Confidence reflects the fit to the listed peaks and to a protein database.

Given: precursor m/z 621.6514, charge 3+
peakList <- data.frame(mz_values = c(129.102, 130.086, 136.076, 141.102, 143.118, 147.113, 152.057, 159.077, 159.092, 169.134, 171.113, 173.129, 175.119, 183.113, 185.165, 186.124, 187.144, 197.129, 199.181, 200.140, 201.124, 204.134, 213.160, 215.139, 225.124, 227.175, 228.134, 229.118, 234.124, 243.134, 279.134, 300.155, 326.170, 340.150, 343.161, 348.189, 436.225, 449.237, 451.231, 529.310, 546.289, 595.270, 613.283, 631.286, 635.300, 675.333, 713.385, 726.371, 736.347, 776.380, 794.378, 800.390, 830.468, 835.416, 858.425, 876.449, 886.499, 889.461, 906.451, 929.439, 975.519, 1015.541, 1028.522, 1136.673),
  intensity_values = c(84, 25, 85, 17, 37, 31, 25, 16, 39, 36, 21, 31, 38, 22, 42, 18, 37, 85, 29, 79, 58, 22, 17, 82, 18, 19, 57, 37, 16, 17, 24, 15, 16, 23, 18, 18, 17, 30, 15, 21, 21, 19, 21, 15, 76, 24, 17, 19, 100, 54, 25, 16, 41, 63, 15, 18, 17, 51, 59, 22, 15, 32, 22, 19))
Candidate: EIDSSVLNVAVTGETGSGK (99%)
Modified residues: none
Elemental formula: C77H131N21O32
Calculated mass: 1861.9269 Da
Precursor mass error: +2.9 ppm
Backbone bonds with an ion: 11 of 18
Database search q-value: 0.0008
Species: Mus musculus
Precursor neutral mass: 1861.932 Da
Order not shown by the fragments: E1-I2, D3-V6, L7-N8, G13-E14, G16-S17
Fragment matches:
736.347,y8
129.102,y1-H2O
215.139,a2
635.300,y7
835.416,y9
906.451,y10
147.113,y1
449.237,y5
130.086,y1-NH3
340.150,b3-H2O
1028.522,b10
204.134,y2
613.283,b6-H2O
726.371,b7-H2O
186.124,y2-H2O
348.189,y4
225.124,y5^2
243.134,b2
858.425,b8
631.286,b6

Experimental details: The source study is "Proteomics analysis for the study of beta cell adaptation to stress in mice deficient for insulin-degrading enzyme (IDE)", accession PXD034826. The sample comes from Mus musculus. The protease used was trypsin. The mass spectrometer used for acquisition was timsTOF. The software merged each recognised isotope cluster into one peak at charge 1.